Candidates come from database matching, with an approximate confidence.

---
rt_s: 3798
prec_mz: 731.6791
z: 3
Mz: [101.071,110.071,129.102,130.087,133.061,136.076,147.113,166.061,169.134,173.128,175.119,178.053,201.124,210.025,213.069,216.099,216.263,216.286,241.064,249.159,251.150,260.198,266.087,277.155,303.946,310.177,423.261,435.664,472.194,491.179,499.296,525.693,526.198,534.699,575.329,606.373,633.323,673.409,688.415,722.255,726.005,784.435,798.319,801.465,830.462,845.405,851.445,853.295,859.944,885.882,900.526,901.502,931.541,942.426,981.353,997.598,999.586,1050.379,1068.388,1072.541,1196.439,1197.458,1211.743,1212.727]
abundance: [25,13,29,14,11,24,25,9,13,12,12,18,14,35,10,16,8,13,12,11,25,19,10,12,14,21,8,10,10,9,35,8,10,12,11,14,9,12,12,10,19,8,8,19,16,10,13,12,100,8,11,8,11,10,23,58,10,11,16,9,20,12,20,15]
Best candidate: C(+39.99)PSQEHMQSQPVQHLIYK (confidence 75%)
Peak assignments: y1 147.113, y2 310.177, y3 423.261, y5 673.409, y6 801.465, y7 900.526, y8 997.598, y8^2+ 499.296, b2 241.064, b6 722.255, b7 853.295, b8 981.353, b8^2+ 491.179, b9 1068.388, b9^2+ 534.699, b10 1196.439, b15^2+ 885.882, b16^2+ 942.426, y1-H2O 129.102, y1-NH3 130.087, y6-NH3 784.435, b9-H2O 1050.379, b9-H2O^2+ 525.693, a2 213.069, precursor-NH3^3+ 726.005, int(SQ) 216.099, int(IY-CO) 249.159, int(HL) 251.150, int(IY) 277.155, int(PVQHL) 575.329, int(PVQHLI) 688.415, immonium Q 101.071, immonium H 110.071, immonium Y 136.076, b9-H2O^2+ isotope 526.198

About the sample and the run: Sample species: Mus musculus. Sample conditions: genotype: wild type; health: healthy. Protease for the digest: trypsin. Fragment spectra were generated by HCD and measured on Q Exactive HF-X.